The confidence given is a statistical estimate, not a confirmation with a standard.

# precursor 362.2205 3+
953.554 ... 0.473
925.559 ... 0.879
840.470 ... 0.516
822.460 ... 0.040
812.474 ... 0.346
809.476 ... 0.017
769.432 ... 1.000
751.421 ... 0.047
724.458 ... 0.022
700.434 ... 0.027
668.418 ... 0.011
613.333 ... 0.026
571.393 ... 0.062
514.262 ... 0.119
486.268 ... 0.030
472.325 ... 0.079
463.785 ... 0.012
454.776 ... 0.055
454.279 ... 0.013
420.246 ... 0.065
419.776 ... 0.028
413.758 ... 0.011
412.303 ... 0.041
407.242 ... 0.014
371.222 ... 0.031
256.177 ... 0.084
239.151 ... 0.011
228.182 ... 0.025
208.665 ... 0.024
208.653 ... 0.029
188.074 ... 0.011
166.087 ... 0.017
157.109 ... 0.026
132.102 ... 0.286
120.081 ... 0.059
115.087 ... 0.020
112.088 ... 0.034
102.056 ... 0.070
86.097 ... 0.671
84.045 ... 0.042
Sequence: RVEEVRALL
Match confidence: confident
Modified residues: none | Calculated monoisotopic mass: 1083.6400 Da | Matched intensity: 91% | Backbone bonds with an ion: 7 of 8 | From protein: Cyclin-dependent kinase inhibitor 2A (CDKN2A, P42771) | Position in protein: 24-32 | Order taken from the database: R1-V2
Marked peaks:
| m/z | ion |
|---|---|
| 84.045 | imm E-H2O |
| 86.097 | imm L/I |
| 102.056 | imm E |
| 112.088 | imm R-NH3 |
| 132.102 | y1 |
| 228.182 | a2 |
| 239.151 | b2-NH3 |
| 256.177 | b2 |
| 472.325 | y4 |
| 486.268 | a4 |
| 514.262 | b4 |
| 571.393 | y5 |
| 613.333 | b5 |
| 700.434 | y6 |
| 751.421 | b6-H2O |
| 769.432 | b6 |
| 812.474 | a7 |
| 822.460 | b7-H2O |
| 840.470 | b7 |
| 925.559 | a8 |
| 953.554 | b8 |

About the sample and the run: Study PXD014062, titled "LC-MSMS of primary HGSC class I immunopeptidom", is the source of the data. Sample species: Homo sapiens. Conditions of this sample: material: ovarian tumor tissue; clinical group: high-grade serous ovarian carcinoma; extract: MHC class I immunoprecipitated peptides (W6/32). The samples were not digested with a protease. MS instrument: Q Exactive HF.